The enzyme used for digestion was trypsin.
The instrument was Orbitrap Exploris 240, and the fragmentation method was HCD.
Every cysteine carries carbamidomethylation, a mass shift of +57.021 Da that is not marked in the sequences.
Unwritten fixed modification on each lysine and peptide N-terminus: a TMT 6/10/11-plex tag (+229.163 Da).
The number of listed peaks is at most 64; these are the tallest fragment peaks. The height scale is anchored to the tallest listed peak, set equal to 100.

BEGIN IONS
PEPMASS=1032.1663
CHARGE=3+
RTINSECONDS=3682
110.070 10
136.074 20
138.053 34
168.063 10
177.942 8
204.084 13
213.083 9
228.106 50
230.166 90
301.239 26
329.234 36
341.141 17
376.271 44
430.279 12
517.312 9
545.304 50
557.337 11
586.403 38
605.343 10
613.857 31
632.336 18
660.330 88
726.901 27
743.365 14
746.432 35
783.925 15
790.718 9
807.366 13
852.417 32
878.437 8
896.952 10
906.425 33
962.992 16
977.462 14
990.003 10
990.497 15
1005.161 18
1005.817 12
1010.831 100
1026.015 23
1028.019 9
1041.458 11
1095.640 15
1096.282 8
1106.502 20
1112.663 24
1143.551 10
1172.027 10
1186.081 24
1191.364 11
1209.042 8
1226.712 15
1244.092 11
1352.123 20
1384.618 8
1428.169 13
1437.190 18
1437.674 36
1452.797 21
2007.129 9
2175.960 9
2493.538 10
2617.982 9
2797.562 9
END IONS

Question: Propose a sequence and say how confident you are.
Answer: VTDDM(+15.99)YAEQTENPENPLRCPIK
Estimated confidence: firm, 99%

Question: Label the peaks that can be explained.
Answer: y1 376.271, y3 586.403, y4 746.432, y7 1112.663, y8 1226.712, y8^2 613.857, y10 1452.797, y10^2 726.901, y11^2 783.925, y14^2 962.992, b1 329.234, b2 430.279, b3 545.304, b4 660.330, b5 807.366, b7 1041.458, y7-NH3 1095.640, y8-NH3^2 605.343, b5-CH4SO 743.365, b6-CH4SO 906.425, b7-CH4SO 977.462, b8-CH4SO 1106.502, a1 301.239, a3 517.312, a4 632.336, precursor-CH4SO^3 1010.831, internal ENP 341.141, imm(Y) 136.074, intact tag 230.166

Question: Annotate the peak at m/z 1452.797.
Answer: The ion y10 gives the peak at m/z 1452.797; it corresponds to the last 10 residues (PENPLRCPIK), charge 1+.

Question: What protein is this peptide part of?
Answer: Transcriptional regulator QRICH1 (Qrich1, Q3UA37), residues 684 to 705.